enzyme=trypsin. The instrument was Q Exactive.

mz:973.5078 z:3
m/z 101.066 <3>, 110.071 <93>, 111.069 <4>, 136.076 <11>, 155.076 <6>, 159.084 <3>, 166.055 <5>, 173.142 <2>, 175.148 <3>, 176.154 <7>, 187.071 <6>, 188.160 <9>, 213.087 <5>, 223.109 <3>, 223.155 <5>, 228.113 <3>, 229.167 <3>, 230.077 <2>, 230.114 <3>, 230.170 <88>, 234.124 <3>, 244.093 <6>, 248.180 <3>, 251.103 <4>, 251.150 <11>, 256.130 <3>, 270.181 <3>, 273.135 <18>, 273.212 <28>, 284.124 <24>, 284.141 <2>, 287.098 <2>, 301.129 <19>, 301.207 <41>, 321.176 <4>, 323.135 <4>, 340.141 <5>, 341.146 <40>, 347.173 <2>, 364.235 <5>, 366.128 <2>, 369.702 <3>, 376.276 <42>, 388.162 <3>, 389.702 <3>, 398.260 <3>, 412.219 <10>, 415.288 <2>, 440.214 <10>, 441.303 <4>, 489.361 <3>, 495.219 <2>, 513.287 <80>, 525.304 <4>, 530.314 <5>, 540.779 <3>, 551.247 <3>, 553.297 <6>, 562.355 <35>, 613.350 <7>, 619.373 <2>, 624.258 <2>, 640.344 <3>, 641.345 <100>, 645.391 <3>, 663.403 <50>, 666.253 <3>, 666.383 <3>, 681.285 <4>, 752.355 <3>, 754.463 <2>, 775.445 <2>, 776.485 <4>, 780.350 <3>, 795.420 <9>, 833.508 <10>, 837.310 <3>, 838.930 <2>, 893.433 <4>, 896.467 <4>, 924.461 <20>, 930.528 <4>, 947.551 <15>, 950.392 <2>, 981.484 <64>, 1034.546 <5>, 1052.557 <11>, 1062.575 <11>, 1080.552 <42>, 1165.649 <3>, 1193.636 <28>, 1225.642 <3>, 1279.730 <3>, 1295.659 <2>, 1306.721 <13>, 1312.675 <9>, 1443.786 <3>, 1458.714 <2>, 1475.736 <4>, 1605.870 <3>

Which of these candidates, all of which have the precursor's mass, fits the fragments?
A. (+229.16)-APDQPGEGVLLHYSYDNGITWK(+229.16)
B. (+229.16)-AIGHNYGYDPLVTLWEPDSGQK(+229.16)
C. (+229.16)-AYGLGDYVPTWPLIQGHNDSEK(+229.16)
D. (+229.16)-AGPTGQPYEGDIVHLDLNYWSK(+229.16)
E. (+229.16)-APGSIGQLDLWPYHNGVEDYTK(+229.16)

(+229.16)-APDQPGEGVLLHYSYDNGITWK(+229.16), choice A. How many b and y ions does each candidate match? 21 for A, 2 for B, 2 for C, 3 for D and 3 for E.

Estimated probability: 99%
Identified fragments: 376.276 y1, 562.355 y2, 663.403 y3, 776.485 y4, 833.508 y5, 947.551 y6, 1062.575 y7, 1225.642 y8, 1312.675 y9, 1475.736 y10, 301.207 b1, 398.260 b2, 513.287 b3, 641.345 b4, 795.420 b6, 924.461 b7, 981.484 b8, 1080.552 b9, 1193.636 b10, 1306.721 b11, 1443.786 b12, 645.391 y3-H2O, 930.528 y6-NH3, 1458.714 y10-NH3, 838.930 b14-NH3++, 273.212 a1, 613.350 a4, 896.467 a7, 1052.557 a9, 1165.649 a10, 187.071 GE internal, 213.087 PD internal, 223.109 YS-CO internal, 223.155 LH-CO internal, 230.077 DN internal, 244.093 DQ internal, 251.103 YS internal, 251.150 LH internal, 270.181 GVL internal, 273.135 HY-CO internal, 284.124 PGE internal, 287.098 DNG internal, 301.129 HY internal, 341.146 PDQ internal, 364.235 LLH internal, 366.128 SYD internal, 388.162 HYS internal, 440.214 PGEGV internal, 495.219 PDQPG internal, 553.297 PGEGVL internal, 624.258 PDQPGE internal, 110.071 imm H, 136.076 imm Y, 230.170 intact tag